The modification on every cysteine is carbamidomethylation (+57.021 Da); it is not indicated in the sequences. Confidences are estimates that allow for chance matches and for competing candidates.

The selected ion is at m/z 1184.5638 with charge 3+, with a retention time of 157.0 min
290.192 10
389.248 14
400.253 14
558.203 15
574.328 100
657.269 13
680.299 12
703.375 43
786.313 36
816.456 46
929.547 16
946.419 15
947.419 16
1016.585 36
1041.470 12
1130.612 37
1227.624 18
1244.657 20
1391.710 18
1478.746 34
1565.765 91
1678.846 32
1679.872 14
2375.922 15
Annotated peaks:
389.248: y3
558.203: internal PSEED
574.328: y5
657.269: internal PSEEDV
680.299: b7-H2O
703.375: y6
816.456: y7
929.547: y8
946.419: b9
947.419: b9 13C
1016.585: y9
1130.612: y10
1227.624: y11-NH3
1244.657: y11
1391.710: y12
1478.746: y13
1565.765: y14
1678.846: y15
Peptide matches:
1. SSGYGFVTFPSEEDVEAAISSFNNSLLEGQTIR (good, 90%)
Mods: none; Chemical formula: C156H235N39O56; Precursor mass error: -1.2 ppm; Share of listed intensity explained: 85%; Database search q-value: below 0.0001; Species: Glycine max; Residues the ladder does not order: S1-F9, P10-A18, G29-Q30, T31-R33

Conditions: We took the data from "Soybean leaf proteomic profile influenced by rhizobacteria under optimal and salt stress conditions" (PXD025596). Sample origin: Glycine max. Sample details: material: leaf; setting: growth chamber, vermiculite; time: 28 days after planting. Enzymatic digestion was performed using trypsin. Spectrometer: Q Exactive HF.